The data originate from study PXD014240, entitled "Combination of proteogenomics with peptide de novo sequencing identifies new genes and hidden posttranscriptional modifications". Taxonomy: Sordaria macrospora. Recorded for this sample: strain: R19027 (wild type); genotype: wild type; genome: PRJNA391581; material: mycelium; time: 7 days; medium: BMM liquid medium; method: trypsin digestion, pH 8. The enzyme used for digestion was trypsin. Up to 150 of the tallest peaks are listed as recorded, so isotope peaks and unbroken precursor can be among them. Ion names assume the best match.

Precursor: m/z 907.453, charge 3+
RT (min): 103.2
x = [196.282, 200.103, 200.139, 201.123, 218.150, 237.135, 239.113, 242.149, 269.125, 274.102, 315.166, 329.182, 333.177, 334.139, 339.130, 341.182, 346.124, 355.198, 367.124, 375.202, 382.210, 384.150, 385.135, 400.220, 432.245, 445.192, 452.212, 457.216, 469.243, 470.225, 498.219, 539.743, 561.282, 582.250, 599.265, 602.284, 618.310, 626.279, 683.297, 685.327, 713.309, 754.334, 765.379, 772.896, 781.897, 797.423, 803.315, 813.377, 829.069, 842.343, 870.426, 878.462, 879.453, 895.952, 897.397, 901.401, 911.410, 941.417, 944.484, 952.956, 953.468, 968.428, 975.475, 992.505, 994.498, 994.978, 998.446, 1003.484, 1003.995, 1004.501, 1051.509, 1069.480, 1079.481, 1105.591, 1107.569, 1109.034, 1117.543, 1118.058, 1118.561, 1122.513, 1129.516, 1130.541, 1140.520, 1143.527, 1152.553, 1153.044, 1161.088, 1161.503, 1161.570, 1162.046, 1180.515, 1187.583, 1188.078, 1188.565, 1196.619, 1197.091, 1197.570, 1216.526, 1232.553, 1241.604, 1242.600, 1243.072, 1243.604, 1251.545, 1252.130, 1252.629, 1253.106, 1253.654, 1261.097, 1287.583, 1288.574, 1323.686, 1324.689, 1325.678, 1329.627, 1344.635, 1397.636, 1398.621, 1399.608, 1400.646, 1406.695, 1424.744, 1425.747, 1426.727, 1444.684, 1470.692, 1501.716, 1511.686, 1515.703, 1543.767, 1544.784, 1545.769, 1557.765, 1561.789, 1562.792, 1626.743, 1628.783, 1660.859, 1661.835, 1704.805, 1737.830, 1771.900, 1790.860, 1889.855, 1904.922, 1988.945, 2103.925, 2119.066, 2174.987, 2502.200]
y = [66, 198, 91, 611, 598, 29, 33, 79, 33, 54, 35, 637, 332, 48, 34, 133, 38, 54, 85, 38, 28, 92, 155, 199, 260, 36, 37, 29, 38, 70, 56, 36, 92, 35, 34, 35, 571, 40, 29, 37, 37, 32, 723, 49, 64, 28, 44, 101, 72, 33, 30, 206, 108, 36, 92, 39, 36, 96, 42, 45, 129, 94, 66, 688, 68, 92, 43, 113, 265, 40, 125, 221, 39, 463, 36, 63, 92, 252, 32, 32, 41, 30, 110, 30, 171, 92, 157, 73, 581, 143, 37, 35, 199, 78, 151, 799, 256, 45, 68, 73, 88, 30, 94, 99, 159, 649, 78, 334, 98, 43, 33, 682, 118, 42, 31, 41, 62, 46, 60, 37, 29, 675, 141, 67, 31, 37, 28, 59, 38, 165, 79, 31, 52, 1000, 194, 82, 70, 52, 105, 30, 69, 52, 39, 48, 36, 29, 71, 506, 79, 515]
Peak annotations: y2 at 218.150, y3 at 333.177, y4 at 432.245, y5 at 561.282, y6 at 618.310, y7 at 765.379, y8 at 878.462, y9 at 992.505, y10 at 1105.591, y12 at 1323.686, y13 at 1424.744, y14 at 1561.789, y15 at 1660.859, y17 at 1904.922, y18++ at 1003.484, y19 at 2119.066, y20++ at 1117.543, b2 at 201.123, b3 at 329.182, b4 at 400.220, b6 at 602.284, b13 at 1397.636, y2-H2O at 200.139, y3-H2O at 315.166, y9-NH3 at 975.475, y14-H2O at 1543.767, y14-NH3++ at 772.896, y16-H2O at 1771.900, y18-NH3 at 1988.945, y18-H2O++ at 994.498, y18-NH3++ at 994.978, y19-NH3++ at 1051.509, y20-NH3++ at 1109.034, y21-NH3++ at 1152.553, y22-H2O++ at 1187.583, y22-NH3++ at 1188.078, y23-H2O at 2502.200, b4-H2O at 382.210, b5-H2O at 469.243, b5-NH3 at 470.225, b23-NH3++ at 1243.604, internal QA at 200.103, internal VH at 237.135, internal HT at 239.113, internal LQ at 242.149, internal ASD at 274.102, internal FGE at 334.139, internal TDE at 346.124, internal FLN at 375.202, internal DLTD at 445.192, internal HTAF at 457.216, y12 isotope at 1324.689, y13 isotope at 1425.747, y14 isotope at 1562.792
Proposed sequence: SLQASDLTDEVHTAFLNLFGEVDAK
How sure: 99%
Modifications: none; Molecular formula: C120H186N30O42; Bonds covered: 20 of 24; Order taken from the database: S1-L2, D9-E10, A14-F15, A24-K25